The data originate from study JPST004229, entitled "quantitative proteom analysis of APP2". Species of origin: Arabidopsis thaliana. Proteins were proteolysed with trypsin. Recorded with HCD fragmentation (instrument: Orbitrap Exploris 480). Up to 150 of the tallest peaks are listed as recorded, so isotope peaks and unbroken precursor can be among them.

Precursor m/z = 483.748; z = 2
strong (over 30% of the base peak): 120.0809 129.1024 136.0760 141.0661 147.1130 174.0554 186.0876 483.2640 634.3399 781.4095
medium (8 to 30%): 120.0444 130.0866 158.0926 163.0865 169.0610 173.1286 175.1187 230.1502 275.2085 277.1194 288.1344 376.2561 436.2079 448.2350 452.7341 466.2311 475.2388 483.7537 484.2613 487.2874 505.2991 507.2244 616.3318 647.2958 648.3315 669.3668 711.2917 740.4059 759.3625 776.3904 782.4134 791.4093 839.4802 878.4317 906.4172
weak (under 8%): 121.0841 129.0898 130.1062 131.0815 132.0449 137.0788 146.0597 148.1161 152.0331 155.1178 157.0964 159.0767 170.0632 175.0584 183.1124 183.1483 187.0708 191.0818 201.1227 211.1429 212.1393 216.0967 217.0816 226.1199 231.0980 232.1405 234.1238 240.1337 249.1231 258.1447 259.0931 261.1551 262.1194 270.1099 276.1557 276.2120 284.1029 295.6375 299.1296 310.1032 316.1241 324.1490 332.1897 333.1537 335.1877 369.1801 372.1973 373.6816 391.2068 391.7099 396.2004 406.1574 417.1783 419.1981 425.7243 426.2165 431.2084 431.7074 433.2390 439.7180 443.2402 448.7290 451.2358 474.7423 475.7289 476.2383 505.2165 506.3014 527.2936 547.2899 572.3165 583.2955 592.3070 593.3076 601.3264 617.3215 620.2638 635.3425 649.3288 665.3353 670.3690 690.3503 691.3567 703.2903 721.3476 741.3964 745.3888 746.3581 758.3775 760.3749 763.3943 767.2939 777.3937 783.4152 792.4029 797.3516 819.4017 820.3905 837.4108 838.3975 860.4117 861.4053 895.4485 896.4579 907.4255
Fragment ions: y(1) +K 147.1130, y(2) +K 275.2085, y(3) +T 376.2561, y(4) +E 505.2991, y(5) +E 634.3399, y(6) +F 781.4095, y(6)(2+) 391.2068, y(7) +N 895.4485, y(7)(2+) 448.2350, b(2) +AN 186.0876, b(3) +F 333.1537, b(7) 820.3905, y(1)-H2O 129.1024, y(1)-NH3 130.0866, y(4)-H2O 487.2874, y(5)-H2O 616.3318, y(5)-NH3 617.3215, y(6)-H2O 763.3943, y(7)-NH3 878.4317, y(7)-NH3(2+) 439.7180, b(2)-NH3 169.0610, a(2) 158.0926, precursor-H2O(2+) 474.7423, precursor-NH3(2+) 475.2388, immonium F 120.0809, immonium F 13C 121.0841, y(1)-H2O 13C 130.1062, y(1) 13C 148.1161, b(2)-NH3 13C 170.0632, y(2) 13C 276.2120, y(6)(2+) 13C 391.7099, y(4) 13C 506.3014, y(5) 13C 635.3425, y(6) 13C 782.4134, y(6) 13C2 783.4152, y(7) 13C 896.4579
Peptide call: ANFEETKK
Assignment confidence: 0.99
Mods: none; Formula: C42H67N11O15; Monoisotopic mass: 965.4818 Da; Explained intensity: 41%; Backbone bonds with an ion: 7 of 7; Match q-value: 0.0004; Observed mass: 965.481 Da; Order not shown by the fragments: none